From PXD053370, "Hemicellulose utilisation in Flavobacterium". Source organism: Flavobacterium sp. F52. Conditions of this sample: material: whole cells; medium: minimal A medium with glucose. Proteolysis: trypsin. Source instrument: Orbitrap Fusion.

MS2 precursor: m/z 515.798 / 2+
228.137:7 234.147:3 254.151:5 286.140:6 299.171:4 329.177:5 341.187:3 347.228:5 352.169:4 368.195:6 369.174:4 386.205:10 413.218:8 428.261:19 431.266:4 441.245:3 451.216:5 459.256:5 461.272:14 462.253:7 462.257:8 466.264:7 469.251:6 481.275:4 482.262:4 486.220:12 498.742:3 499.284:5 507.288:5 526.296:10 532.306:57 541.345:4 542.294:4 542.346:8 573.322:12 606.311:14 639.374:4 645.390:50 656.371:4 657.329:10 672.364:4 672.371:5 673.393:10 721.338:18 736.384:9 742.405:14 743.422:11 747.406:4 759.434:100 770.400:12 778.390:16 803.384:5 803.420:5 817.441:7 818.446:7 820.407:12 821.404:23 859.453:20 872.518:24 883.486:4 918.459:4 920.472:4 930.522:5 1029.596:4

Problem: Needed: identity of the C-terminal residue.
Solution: Lysine, K.

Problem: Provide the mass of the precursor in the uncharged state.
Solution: Applying (m/z − 1.00728) × 2 yields 1029.581 Da.

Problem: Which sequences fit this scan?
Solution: GTINLANLSK (very strong, 99%)

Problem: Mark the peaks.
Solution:
759.434,y7
532.306,y5
645.390,y6
872.518,y8
742.405,y7-NH3
461.272,y4
386.205,b4
368.195,b4-H2O
499.284,b5
347.228,y3
507.288,precursor-NH3(2+)
254.151,b3-H2O
369.174,b4-NH3
481.275,b5-H2O
299.171,internal NLA
482.262,b5-NH3
234.147,y2
Another precursor seems to contribute: AVDAMIPVGR/2 at m/z 514.78, with b3 286.140, y4 428.261, y5 541.345, y7 743.422